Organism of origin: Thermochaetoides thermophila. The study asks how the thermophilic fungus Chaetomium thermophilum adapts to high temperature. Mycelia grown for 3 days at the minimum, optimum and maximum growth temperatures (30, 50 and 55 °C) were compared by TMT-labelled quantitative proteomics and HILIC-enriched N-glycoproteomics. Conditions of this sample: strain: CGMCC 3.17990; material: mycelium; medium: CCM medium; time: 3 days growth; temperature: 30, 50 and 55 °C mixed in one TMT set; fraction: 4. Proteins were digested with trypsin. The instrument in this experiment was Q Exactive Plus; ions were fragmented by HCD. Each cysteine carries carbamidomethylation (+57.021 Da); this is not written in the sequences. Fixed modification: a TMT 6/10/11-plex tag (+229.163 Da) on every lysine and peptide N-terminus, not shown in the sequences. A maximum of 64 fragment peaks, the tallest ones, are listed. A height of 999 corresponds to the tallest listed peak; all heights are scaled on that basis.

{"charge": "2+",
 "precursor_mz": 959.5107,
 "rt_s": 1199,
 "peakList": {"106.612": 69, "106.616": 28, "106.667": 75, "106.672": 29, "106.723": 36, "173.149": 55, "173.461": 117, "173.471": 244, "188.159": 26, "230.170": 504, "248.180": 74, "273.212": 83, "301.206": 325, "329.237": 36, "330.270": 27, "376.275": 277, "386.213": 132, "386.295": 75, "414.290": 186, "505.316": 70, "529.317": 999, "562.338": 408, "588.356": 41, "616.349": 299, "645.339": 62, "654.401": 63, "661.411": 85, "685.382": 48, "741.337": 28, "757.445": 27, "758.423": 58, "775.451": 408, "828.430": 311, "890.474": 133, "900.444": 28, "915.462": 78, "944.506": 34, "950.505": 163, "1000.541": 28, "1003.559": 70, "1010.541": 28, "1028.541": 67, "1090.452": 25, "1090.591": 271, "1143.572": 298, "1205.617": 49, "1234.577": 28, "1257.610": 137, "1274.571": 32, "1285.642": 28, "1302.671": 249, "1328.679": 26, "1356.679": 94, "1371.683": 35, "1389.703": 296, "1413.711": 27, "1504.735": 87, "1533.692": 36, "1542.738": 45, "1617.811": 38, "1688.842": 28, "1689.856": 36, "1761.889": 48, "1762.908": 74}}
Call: AIDSPDSLDNVGEK
How sure: very high, 99%
Monoisotopic mass: 1917.0097 Da; Protein's organism: Chaetomium thermophilum; Precursor neutral mass: 1917.007 Da; Peptide ends: one end was not made by the enzyme
What each peak is: 376.275 [y(1) +K], 505.316 [y(2) +E], 562.338 [y(3) +G], 661.411 [y(4) +V], 775.451 [y(5) +N], 890.474 [y(6) +D], 1003.559 [y(7) +L], 1090.591 [y(8) +S], 1205.617 [y(9) +D], 1302.671 [y(10) +P], 1389.703 [y(11) +S], 1504.735 [y(12) +D], 1617.811 [y(13) +I], 301.206 [b(1) +A], 414.290 [b(2) +I], 529.317 [b(3) +D], 616.349 [b(4) +S], 828.430 [b(6) +PD], 915.462 [b(7) +S], 1028.541 [b(8) +L], 1143.572 [b(9) +D], 1257.610 [b(10) +N], 1356.679 [b(11) +V], 1413.711 [b(12) +G], 1542.738 [b(13) +E], 757.445 [y(5)-H2O], 758.423 [y(5)-NH3], 1285.642 [y(10)-NH3], 1371.683 [y(11)-H2O], 1010.541 [b(8)-H2O], 273.212 [a(1)], 386.295 [a(2)], 588.356 [a(4)], 1328.679 [a(11)], 950.505 [parent-H2O 2+], 230.170 [cleaved tag]